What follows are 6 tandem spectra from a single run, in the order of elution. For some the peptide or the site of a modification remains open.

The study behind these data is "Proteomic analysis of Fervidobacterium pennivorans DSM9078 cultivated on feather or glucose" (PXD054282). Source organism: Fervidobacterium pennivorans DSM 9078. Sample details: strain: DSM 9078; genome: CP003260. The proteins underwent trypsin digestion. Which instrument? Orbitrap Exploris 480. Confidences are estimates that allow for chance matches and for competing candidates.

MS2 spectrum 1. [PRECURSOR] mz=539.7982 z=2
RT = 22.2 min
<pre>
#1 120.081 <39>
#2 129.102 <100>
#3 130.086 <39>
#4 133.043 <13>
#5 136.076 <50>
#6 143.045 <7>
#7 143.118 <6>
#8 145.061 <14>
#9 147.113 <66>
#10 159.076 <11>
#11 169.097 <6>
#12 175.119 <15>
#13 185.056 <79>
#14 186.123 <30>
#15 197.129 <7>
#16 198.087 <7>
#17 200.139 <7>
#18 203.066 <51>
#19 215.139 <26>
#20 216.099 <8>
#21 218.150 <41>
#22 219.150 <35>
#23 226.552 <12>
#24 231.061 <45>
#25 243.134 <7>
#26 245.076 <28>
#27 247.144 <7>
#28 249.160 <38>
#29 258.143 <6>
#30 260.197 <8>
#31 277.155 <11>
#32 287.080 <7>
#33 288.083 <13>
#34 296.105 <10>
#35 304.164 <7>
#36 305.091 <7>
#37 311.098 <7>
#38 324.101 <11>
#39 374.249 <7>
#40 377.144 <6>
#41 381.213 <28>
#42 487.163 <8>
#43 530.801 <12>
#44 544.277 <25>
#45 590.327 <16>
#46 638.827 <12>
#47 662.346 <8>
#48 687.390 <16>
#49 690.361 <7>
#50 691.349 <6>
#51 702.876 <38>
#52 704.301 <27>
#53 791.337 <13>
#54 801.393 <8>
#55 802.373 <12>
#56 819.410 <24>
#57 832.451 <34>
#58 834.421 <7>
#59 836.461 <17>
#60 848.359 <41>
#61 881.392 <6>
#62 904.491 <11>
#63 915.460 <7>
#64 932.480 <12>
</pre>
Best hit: FVGLSQKGDK
Posterior probability: 0.70
Lower-ranked matches: EIYREQLK (prob. 0.05)
Different peptides fit this precursor.
Identified fragments, taking the likeliest candidate:
<pre>
#1 120.081 <39> immonium F
#2 129.102 <100> y1-H2O
#3 130.086 <39> y1-NH3
#4 133.043 <13> n/a
#5 136.076 <50> n/a
#6 143.045 <7> n/a
#7 143.118 <6> n/a
#8 145.061 <14> n/a
#9 147.113 <66> y1
#10 159.076 <11> n/a
#11 169.097 <6> n/a
#12 175.119 <15> n/a
#13 185.056 <79> n/a
#14 186.123 <30> n/a
#15 197.129 <7> n/a
#16 198.087 <7> n/a
#17 200.139 <7> n/a
#18 203.066 <51> n/a
#19 215.139 <26> n/a
#20 216.099 <8> n/a
#21 218.150 <41> n/a
#22 219.150 <35> a2
#23 226.552 <12> n/a
#24 231.061 <45> n/a
#25 243.134 <7> n/a
#26 245.076 <28> n/a
#27 247.144 <7> b2
#28 249.160 <38> n/a
#29 258.143 <6> internal GLS
#30 260.197 <8> n/a
#31 277.155 <11> n/a
#32 287.080 <7> n/a
#33 288.083 <13> n/a
#34 296.105 <10> n/a
#35 304.164 <7> b3
#36 305.091 <7> n/a
#37 311.098 <7> n/a
#38 324.101 <11> n/a
#39 374.249 <7> n/a
#40 377.144 <6> n/a
#41 381.213 <28> n/a
#42 487.163 <8> n/a
#43 530.801 <12> n/a
#44 544.277 <25> n/a
#45 590.327 <16> n/a
#46 638.827 <12> n/a
#47 662.346 <8> y6
#48 687.390 <16> n/a
#49 690.361 <7> n/a
#50 691.349 <6> n/a
#51 702.876 <38> n/a
#52 704.301 <27> n/a
#53 791.337 <13> n/a
#54 801.393 <8> n/a
#55 802.373 <12> n/a
#56 819.410 <24> n/a
#57 832.451 <34> y8
#58 834.421 <7> n/a
#59 836.461 <17> n/a
#60 848.359 <41> n/a
#61 881.392 <6> n/a
#62 904.491 <11> a9
#63 915.460 <7> b9-NH3
#64 932.480 <12> b9
</pre>

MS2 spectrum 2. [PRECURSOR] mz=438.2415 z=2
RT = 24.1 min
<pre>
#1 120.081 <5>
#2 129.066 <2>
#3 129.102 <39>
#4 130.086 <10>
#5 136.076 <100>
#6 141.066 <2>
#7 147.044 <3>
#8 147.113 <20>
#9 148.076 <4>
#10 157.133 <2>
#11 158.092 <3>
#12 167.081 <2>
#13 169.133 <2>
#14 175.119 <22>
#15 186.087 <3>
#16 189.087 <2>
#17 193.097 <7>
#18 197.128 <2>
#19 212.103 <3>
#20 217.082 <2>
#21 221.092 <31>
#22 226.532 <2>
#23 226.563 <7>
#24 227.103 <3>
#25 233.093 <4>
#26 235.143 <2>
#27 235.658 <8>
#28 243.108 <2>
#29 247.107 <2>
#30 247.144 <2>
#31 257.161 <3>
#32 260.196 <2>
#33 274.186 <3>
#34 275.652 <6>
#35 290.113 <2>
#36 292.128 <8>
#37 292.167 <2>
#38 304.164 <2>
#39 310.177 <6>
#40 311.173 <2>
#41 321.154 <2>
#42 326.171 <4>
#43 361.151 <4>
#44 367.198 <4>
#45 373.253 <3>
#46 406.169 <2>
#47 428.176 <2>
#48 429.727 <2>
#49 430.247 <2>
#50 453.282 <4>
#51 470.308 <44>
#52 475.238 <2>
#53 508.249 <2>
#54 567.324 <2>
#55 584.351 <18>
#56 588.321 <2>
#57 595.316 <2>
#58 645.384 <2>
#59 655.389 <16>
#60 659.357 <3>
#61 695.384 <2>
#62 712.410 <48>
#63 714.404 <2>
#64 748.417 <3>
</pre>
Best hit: YGANPVVR
Posterior probability: 0.99
Monoisotopic mass: 874.4661 Da
Precursor error: +2.7 ppm
Share of listed intensity explained: 67%
Protein: Cytidylate kinase (cmk, H9UEJ2)
Species: Fervidobacterium pennivorans
Identified fragments:
<pre>
#1 120.081 <5> n/a
#2 129.066 <2> internal GA
#3 129.102 <39> n/a
#4 130.086 <10> n/a
#5 136.076 <100> immonium Y
#6 141.066 <2> n/a
#7 147.044 <3> n/a
#8 147.113 <20> n/a
#9 148.076 <4> n/a
#10 157.133 <2> n/a
#11 158.092 <3> y1-NH3
#12 167.081 <2> n/a
#13 169.133 <2> internal PV-CO
#14 175.119 <22> y1
#15 186.087 <3> internal AN
#16 189.087 <2> n/a
#17 193.097 <7> a2
#18 197.128 <2> internal PV
#19 212.103 <3> internal NP
#20 217.082 <2> n/a
#21 221.092 <31> b2
#22 226.532 <2> n/a
#23 226.563 <7> n/a
#24 227.103 <3> n/a
#25 233.093 <4> n/a
#26 235.143 <2> n/a
#27 235.658 <8> y4^2
#28 243.108 <2> internal GAN
#29 247.107 <2> n/a
#30 247.144 <2> n/a
#31 257.161 <3> y2-NH3
#32 260.196 <2> n/a
#33 274.186 <3> y2
#34 275.652 <6> n/a
#35 290.113 <2> n/a
#36 292.128 <8> b3
#37 292.167 <2> n/a
#38 304.164 <2> n/a
#39 310.177 <6> n/a
#40 311.173 <2> internal NPV
#41 321.154 <2> n/a
#42 326.171 <4> n/a
#43 361.151 <4> n/a
#44 367.198 <4> n/a
#45 373.253 <3> y3
#46 406.169 <2> b4
#47 428.176 <2> n/a
#48 429.727 <2> prec-NH3^2
#49 430.247 <2> n/a
#50 453.282 <4> y4-NH3
#51 470.308 <44> y4
#52 475.238 <2> n/a
#53 508.249 <2> n/a
#54 567.324 <2> y5-NH3
#55 584.351 <18> y5
#56 588.321 <2> n/a
#57 595.316 <2> n/a
#58 645.384 <2> n/a
#59 655.389 <16> y6
#60 659.357 <3> n/a
#61 695.384 <2> y7-NH3
#62 712.410 <48> y7
#63 714.404 <2> n/a
#64 748.417 <3> n/a
</pre>

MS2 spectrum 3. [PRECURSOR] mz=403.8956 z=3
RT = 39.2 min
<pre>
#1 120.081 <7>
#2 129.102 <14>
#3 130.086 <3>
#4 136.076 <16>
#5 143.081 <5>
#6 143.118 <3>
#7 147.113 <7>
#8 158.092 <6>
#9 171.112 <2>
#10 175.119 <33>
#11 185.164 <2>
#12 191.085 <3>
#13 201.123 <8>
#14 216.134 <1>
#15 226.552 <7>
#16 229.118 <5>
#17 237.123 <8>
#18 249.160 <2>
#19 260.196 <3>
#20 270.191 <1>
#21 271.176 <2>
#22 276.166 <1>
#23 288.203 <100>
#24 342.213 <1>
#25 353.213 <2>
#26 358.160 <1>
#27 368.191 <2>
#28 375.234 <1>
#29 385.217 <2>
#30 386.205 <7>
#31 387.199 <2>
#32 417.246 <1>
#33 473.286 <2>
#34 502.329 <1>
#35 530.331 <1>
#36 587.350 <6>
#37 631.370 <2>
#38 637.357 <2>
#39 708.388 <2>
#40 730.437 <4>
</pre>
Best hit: TYSKVEEILK
Posterior probability: 0.99
Monoisotopic mass: 1208.6653 Da
Precursor error: -0.2 ppm
Share of listed intensity explained: 22%
Protein: NADH-quinone oxidoreductase, E subunit (Ferpe_0860, H9UBT1)
Species: Fervidobacterium pennivorans
Identified fragments:
<pre>
#1 120.081 <7> n/a
#2 129.102 <14> y1-H2O
#3 130.086 <3> y1-NH3
#4 136.076 <16> immonium Y
#5 143.081 <5> n/a
#6 143.118 <3> n/a
#7 147.113 <7> y1
#8 158.092 <6> n/a
#9 171.112 <2> n/a
#10 175.119 <33> n/a
#11 185.164 <2> n/a
#12 191.085 <3> n/a
#13 201.123 <8> n/a
#14 216.134 <1> n/a
#15 226.552 <7> n/a
#16 229.118 <5> n/a
#17 237.123 <8> a2
#18 249.160 <2> n/a
#19 260.196 <3> y2
#20 270.191 <1> n/a
#21 271.176 <2> n/a
#22 276.166 <1> n/a
#23 288.203 <100> n/a
#24 342.213 <1> n/a
#25 353.213 <2> n/a
#26 358.160 <1> n/a
#27 368.191 <2> n/a
#28 375.234 <1> n/a
#29 385.217 <2> n/a
#30 386.205 <7> n/a
#31 387.199 <2> n/a
#32 417.246 <1> n/a
#33 473.286 <2> y8^2
#34 502.329 <1> y4
#35 530.331 <1> n/a
#36 587.350 <6> n/a
#37 631.370 <2> y5
#38 637.357 <2> n/a
#39 708.388 <2> n/a
#40 730.437 <4> y6
</pre>

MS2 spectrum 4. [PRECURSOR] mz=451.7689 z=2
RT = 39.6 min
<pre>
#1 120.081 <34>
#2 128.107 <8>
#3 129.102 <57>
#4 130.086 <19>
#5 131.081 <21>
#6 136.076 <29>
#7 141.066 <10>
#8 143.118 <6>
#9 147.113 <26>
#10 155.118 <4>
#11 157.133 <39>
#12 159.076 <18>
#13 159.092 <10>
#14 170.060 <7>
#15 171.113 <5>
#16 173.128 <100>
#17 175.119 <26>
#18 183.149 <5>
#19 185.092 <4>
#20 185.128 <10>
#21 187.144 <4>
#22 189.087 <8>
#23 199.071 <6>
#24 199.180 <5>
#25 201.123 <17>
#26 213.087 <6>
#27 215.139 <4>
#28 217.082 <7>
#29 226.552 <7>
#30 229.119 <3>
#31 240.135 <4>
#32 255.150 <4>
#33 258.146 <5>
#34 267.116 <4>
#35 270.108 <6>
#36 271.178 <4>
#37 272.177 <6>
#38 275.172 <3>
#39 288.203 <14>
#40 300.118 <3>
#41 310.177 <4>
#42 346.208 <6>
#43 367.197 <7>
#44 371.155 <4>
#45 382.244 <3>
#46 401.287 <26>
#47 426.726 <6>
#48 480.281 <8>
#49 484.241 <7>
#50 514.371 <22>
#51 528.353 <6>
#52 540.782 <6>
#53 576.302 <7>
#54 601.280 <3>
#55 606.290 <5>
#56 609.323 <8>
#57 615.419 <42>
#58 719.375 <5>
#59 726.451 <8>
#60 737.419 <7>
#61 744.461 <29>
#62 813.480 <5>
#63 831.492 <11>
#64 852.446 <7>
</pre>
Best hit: ASETIILR
Posterior probability: 0.99
Monoisotopic mass: 901.5233 Da
Precursor error: -0.0 ppm
Share of listed intensity explained: 31%
Protein: Uncharacterized protein (Ferpe_0567, H9UB08)
Species: Fervidobacterium pennivorans
Identified fragments:
<pre>
#1 120.081 <34> n/a
#2 128.107 <8> n/a
#3 129.102 <57> n/a
#4 130.086 <19> n/a
#5 131.081 <21> a2
#6 136.076 <29> n/a
#7 141.066 <10> b2-H2O
#8 143.118 <6> n/a
#9 147.113 <26> n/a
#10 155.118 <4> n/a
#11 157.133 <39> n/a
#12 159.076 <18> b2
#13 159.092 <10> n/a
#14 170.060 <7> n/a
#15 171.113 <5> n/a
#16 173.128 <100> n/a
#17 175.119 <26> y1
#18 183.149 <5> n/a
#19 185.092 <4> n/a
#20 185.128 <10> n/a
#21 187.144 <4> n/a
#22 189.087 <8> n/a
#23 199.071 <6> n/a
#24 199.180 <5> n/a
#25 201.123 <17> n/a
#26 213.087 <6> n/a
#27 215.139 <4> n/a
#28 217.082 <7> n/a
#29 226.552 <7> n/a
#30 229.119 <3> n/a
#31 240.135 <4> n/a
#32 255.150 <4> n/a
#33 258.146 <5> n/a
#34 267.116 <4> n/a
#35 270.108 <6> b3-H2O
#36 271.178 <4> y2-NH3
#37 272.177 <6> n/a
#38 275.172 <3> n/a
#39 288.203 <14> y2
#40 300.118 <3> n/a
#41 310.177 <4> n/a
#42 346.208 <6> n/a
#43 367.197 <7> n/a
#44 371.155 <4> b4-H2O
#45 382.244 <3> n/a
#46 401.287 <26> y3
#47 426.726 <6> n/a
#48 480.281 <8> n/a
#49 484.241 <7> b5-H2O
#50 514.371 <22> y4
#51 528.353 <6> n/a
#52 540.782 <6> n/a
#53 576.302 <7> n/a
#54 601.280 <3> n/a
#55 606.290 <5> n/a
#56 609.323 <8> n/a
#57 615.419 <42> y5
#58 719.375 <5> n/a
#59 726.451 <8> y6-H2O
#60 737.419 <7> n/a
#61 744.461 <29> y6
#62 813.480 <5> y7-H2O
#63 831.492 <11> y7
#64 852.446 <7> n/a
</pre>

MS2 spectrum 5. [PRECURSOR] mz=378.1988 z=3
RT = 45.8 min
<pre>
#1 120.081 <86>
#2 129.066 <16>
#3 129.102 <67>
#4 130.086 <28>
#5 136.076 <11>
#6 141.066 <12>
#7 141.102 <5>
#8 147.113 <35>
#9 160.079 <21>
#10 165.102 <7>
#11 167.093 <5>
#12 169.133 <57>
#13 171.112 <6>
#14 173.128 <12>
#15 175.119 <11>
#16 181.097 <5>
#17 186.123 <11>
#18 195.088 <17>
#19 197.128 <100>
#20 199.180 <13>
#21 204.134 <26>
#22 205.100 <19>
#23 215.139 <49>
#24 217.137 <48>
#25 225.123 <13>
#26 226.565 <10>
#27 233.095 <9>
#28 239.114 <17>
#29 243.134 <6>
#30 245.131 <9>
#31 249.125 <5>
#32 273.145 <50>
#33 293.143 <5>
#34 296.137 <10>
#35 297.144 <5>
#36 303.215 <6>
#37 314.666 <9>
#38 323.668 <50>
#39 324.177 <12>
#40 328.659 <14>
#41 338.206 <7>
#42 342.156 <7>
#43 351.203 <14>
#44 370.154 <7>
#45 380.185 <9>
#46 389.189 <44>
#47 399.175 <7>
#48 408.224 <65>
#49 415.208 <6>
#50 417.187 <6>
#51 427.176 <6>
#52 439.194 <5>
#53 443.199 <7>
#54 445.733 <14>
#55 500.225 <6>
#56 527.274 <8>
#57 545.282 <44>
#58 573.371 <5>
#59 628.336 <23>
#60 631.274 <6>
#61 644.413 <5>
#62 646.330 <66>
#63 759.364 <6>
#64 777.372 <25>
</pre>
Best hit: ELLMTHGFGK
Posterior probability: 0.99
Monoisotopic mass: 1131.5747 Da
Precursor error: -0.1 ppm
Share of listed intensity explained: 68%
Protein: Chromosome partition protein Smc (smc, H9UEK4)
Species: Fervidobacterium pennivorans
Identified fragments:
<pre>
#1 120.081 <86> immonium F
#2 129.066 <16> n/a
#3 129.102 <67> y1-H2O
#4 130.086 <28> y1-NH3
#5 136.076 <11> n/a
#6 141.066 <12> n/a
#7 141.102 <5> n/a
#8 147.113 <35> y1
#9 160.079 <21> n/a
#10 165.102 <7> n/a
#11 167.093 <5> internal HG-CO
#12 169.133 <57> n/a
#13 171.112 <6> n/a
#14 173.128 <12> n/a
#15 175.119 <11> n/a
#16 181.097 <5> n/a
#17 186.123 <11> y2-H2O
#18 195.088 <17> internal HG
#19 197.128 <100> n/a
#20 199.180 <13> n/a
#21 204.134 <26> y2
#22 205.100 <19> internal MT-CO
#23 215.139 <49> a2
#24 217.137 <48> internal LM-CO
#25 225.123 <13> b2-H2O
#26 226.565 <10> n/a
#27 233.095 <9> internal MT
#28 239.114 <17> internal TH
#29 243.134 <6> b2
#30 245.131 <9> internal LM
#31 249.125 <5> n/a
#32 273.145 <50> y5^2
#33 293.143 <5> n/a
#34 296.137 <10> internal THG
#35 297.144 <5> n/a
#36 303.215 <6> n/a
#37 314.666 <9> y6-H2O^2
#38 323.668 <50> y6^2
#39 324.177 <12> n/a
#40 328.659 <14> n/a
#41 338.206 <7> b3-H2O
#42 342.156 <7> internal HGF
#43 351.203 <14> y3
#44 370.154 <7> internal MTH
#45 380.185 <9> y7-H2O^2
#46 389.189 <44> y7^2
#47 399.175 <7> internal HGFG
#48 408.224 <65> y4
#49 415.208 <6> n/a
#50 417.187 <6> n/a
#51 427.176 <6> internal MTHG
#52 439.194 <5> n/a
#53 443.199 <7> n/a
#54 445.733 <14> y8^2
#55 500.225 <6> n/a
#56 527.274 <8> n/a
#57 545.282 <44> y5
#58 573.371 <5> n/a
#59 628.336 <23> n/a
#60 631.274 <6> n/a
#61 644.413 <5> n/a
#62 646.330 <66> y6
#63 759.364 <6> y7-H2O
#64 777.372 <25> y7
</pre>

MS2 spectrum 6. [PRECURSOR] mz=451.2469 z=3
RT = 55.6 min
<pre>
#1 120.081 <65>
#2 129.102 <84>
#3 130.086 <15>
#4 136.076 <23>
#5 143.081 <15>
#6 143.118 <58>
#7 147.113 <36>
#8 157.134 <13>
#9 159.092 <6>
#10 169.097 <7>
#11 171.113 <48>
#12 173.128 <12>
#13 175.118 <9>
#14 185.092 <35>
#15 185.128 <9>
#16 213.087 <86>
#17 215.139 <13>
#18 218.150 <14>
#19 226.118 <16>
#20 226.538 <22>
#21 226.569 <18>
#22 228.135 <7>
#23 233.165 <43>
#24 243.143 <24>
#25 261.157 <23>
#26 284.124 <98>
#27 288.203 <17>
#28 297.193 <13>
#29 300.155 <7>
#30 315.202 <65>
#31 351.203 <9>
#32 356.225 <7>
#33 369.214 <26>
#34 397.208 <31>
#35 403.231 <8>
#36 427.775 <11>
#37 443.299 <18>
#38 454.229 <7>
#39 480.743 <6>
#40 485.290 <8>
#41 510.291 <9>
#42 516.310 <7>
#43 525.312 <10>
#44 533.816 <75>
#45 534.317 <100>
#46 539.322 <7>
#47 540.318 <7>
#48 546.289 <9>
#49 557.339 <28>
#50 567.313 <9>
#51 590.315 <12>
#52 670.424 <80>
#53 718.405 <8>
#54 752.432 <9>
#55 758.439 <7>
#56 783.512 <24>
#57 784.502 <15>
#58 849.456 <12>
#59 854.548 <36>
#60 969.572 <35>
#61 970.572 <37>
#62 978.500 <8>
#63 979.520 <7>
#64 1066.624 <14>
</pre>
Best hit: LFLEMKSELNK
Posterior probability: 0.99
Monoisotopic mass: 1350.7217 Da
Precursor error: -2.1 ppm
Share of listed intensity explained: 22%
Protein: RNA 2',3'-cyclic phosphodiesterase (Ferpe_1650, H9UDW5)
Species: Fervidobacterium pennivorans
Identified fragments:
<pre>
#1 120.081 <65> immonium F
#2 129.102 <84> y1-H2O
#3 130.086 <15> y1-NH3
#4 136.076 <23> n/a
#5 143.081 <15> n/a
#6 143.118 <58> n/a
#7 147.113 <36> y1
#8 157.134 <13> n/a
#9 159.092 <6> n/a
#10 169.097 <7> n/a
#11 171.113 <48> n/a
#12 173.128 <12> n/a
#13 175.118 <9> n/a
#14 185.092 <35> n/a
#15 185.128 <9> n/a
#16 213.087 <86> n/a
#17 215.139 <13> n/a
#18 218.150 <14> n/a
#19 226.118 <16> n/a
#20 226.538 <22> n/a
#21 226.569 <18> n/a
#22 228.135 <7> n/a
#23 233.165 <43> a2
#24 243.143 <24> y4-H2O^2
#25 261.157 <23> b2
#26 284.124 <98> n/a
#27 288.203 <17> n/a
#28 297.193 <13> n/a
#29 300.155 <7> n/a
#30 315.202 <65> n/a
#31 351.203 <9> n/a
#32 356.225 <7> n/a
#33 369.214 <26> n/a
#34 397.208 <31> n/a
#35 403.231 <8> n/a
#36 427.775 <11> n/a
#37 443.299 <18> n/a
#38 454.229 <7> n/a
#39 480.743 <6> b8-H2O^2
#40 485.290 <8> n/a
#41 510.291 <9> n/a
#42 516.310 <7> n/a
#43 525.312 <10> n/a
#44 533.816 <75> n/a
#45 534.317 <100> n/a
#46 539.322 <7> n/a
#47 540.318 <7> n/a
#48 546.289 <9> b9^2
#49 557.339 <28> n/a
#50 567.313 <9> n/a
#51 590.315 <12> y5
#52 670.424 <80> n/a
#53 718.405 <8> y6
#54 752.432 <9> n/a
#55 758.439 <7> n/a
#56 783.512 <24> n/a
#57 784.502 <15> n/a
#58 849.456 <12> b7
#59 854.548 <36> n/a
#60 969.572 <35> n/a
#61 970.572 <37> n/a
#62 978.500 <8> b8
#63 979.520 <7> n/a
#64 1066.624 <14> n/a
</pre>
Likely co-fragmented peptide: IGIPDAILNKPAK (3+, m/z 450.61): b2 171.113, y2 218.150, y3 315.202, y4 443.299, y5 557.339, b6 567.313, y6 670.424, y7 783.512, y8 854.548, y9 969.572, y10 1066.624